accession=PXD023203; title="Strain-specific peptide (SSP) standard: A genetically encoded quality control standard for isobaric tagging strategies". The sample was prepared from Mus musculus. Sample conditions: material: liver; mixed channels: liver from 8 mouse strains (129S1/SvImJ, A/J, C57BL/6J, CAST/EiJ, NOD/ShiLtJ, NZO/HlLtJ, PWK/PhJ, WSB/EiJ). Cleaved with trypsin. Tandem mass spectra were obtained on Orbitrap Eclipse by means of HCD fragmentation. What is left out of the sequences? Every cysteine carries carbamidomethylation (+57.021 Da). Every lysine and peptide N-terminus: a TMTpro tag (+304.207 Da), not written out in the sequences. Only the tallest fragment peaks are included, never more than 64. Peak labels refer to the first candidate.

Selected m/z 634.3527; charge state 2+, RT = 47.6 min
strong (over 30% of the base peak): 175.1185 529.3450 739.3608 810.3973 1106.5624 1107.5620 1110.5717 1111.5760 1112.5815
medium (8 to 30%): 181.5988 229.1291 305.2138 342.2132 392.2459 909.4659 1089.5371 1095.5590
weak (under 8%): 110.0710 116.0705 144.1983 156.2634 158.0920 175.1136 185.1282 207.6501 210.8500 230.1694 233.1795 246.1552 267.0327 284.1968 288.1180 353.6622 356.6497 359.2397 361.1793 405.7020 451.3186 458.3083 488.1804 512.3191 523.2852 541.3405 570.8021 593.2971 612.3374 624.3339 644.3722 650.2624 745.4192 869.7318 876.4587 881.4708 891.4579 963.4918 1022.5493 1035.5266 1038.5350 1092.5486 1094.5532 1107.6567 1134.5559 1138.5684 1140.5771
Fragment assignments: 158.0920 y1-NH3, 175.1185 y1, 185.1282 int(LA), 229.1291 y2-NH3, 246.1552 y2, 284.1968 int(AVL), 288.1180 int(TDA), 305.2138 whole tag, 342.2132 y3-NH3, 359.2397 y3, 392.2459 b1, 458.3083 y4, 512.3191 y5-NH3, 523.2852 b2, 529.3450 y5, 624.3339 b3, 644.3722 y6, 739.3608 b4, 745.4192 y7, 810.3973 b5, 876.4587 y8, 881.4708 a6, 891.4579 b6-H2O, 909.4659 b6, 1022.5493 b7
What it could be:
* SMTDAVLAR - very high, 99%
Modified residues: only the fixed ones | Mass error: -1.4 ppm | Matched intensity: 46% | Measured neutral mass: 1266.691 Da | Peptide ends: one end was not made by the enzyme | Residues the ladder does not order: none